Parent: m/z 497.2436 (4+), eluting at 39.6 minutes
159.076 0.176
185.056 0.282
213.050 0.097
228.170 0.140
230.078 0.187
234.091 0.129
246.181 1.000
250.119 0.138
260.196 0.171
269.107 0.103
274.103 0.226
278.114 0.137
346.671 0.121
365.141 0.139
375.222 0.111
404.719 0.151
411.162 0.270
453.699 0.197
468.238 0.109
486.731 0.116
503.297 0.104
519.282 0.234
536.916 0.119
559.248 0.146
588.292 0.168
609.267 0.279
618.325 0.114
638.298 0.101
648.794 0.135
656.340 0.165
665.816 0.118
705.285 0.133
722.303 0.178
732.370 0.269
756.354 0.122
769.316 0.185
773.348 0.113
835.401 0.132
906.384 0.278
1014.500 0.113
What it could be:
- DNSKNYIHMNIHSADVK (secure)
Modified residues: none
Calculated mass: 1984.9425 Da
Error: +1.4 ppm
Source protein: LOW QUALITY PROTEIN: complement C3 (LOC106586139, A0A1S3PMF1)
Location: 447-463
Organism: Salmo salar
Observed mass: 1984.945 Da
Fragment annotation:
mz,ion
246.181,y2
519.282,y5
656.340,y6
1014.500,y9
230.078,b2
559.248,b5
722.303,b6
835.401,b7
486.731,b8++
609.267,b10++
665.816,b11++
228.170,y2-H2O
213.050,b2-NH3
705.285,b6-NH3
159.076,internal SA
250.119,internal NY-CO
269.107,internal HM
274.103,internal SAD
278.114,internal NY
411.162,internal HSAD

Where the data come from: Source species: Salmo salar. Conditions of this sample: material: blood plasma. The proteins underwent trypsin digestion. The measurements were made on Q Exactive.